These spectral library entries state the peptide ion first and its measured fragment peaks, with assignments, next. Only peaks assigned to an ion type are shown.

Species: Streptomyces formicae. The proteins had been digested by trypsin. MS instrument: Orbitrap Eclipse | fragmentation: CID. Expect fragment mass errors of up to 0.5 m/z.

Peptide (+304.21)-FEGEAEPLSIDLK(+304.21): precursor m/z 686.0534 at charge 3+
451.31	100	y1+
532.67	12	b7++
545.39	37	y7++
564.41	41	y2+
565.39	12	y2+ 13C
589.27	19	b8++
623.85	27	b9-H2O++
632.81	22	b9++
661.44	8	y3-H2O+
679.45	57	y3+
680.36	10	y3+ 13C
746.88	13	b11++
767.28	6	b4+
792.51	13	y4+
793.48	6	y4+ 13C
803.43	30	b12++ or y12++
838.48	7	b5+
879.61	9	y5+
967.45	88	b6+
968.44	52	b6+ 13C
1177.60	8	b8+
1178.63	5	b8+ 13C
1246.61	10	b9-H2O+
1247.63	8	b9-H2O+ 13C
Confidence: secure

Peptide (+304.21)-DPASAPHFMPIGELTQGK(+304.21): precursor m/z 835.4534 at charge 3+
420.27	60	b1+
451.33	16	y1+
491.24	22	b7++ or y2-NH3+
508.43	38	y2+
564.27	69	b8++
624.33	24	y9++
629.79	69	b9++
636.40	24	y3+
735.36	26	b11++
737.43	44	y4+
738.37	14	y4+ 13C
746.41	37	b5+
747.43	21	b5+ 13C
850.57	18	y5+
884.41	16	b14++
926.08	12	b15-H2O++
935.48	16	b15++
980.55	19	b7+
999.50	36	b16++
1036.60	39	y7+
1037.52	19	y7+ 13C
1043.51	72	y17++
1127.51	12	b8+
1246.70	100	y9+
1247.74	96	y9+ 13C
1258.63	21	b9+
1377.75	18	y10+
Confidence: secure

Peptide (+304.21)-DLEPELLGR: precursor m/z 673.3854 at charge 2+
420.23	58	b1+
458.30	34	y4+
533.29	10	b2+
662.36	96	b3+
663.33	6	b3+ 13C
664.39	14	prec-H2O++
684.41	100	y6+
685.37	6	y6+ 13C
813.38	8	y7+
888.46	37	b5+
926.55	91	y8+
927.53	12	y8+ 13C
1001.44	11	b6+
1114.61	17	b7+
1171.61	13	b8+
Confidence: secure

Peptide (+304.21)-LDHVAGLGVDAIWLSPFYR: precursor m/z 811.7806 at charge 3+
385.24	9	b4++
420.79	10	b5++
449.20	14	b6++
505.75	18	b7++
534.31	40	b8++
564.34	18	y4-H2O+
582.28	67	y4+
583.28	32	y4+ 13C
583.88	24	b9++
641.26	21	b10++
669.37	88	y5+
676.85	56	b11++
733.40	75	b12++
751.43	9	b4-H2O+
782.43	34	y6+
826.92	34	b13++
883.49	98	b14++
927.01	100	b15++
968.47	53	y7+
992.52	14	b7-H2O+
1081.57	17	y8+
1267.60	10	y10+
Confidence: secure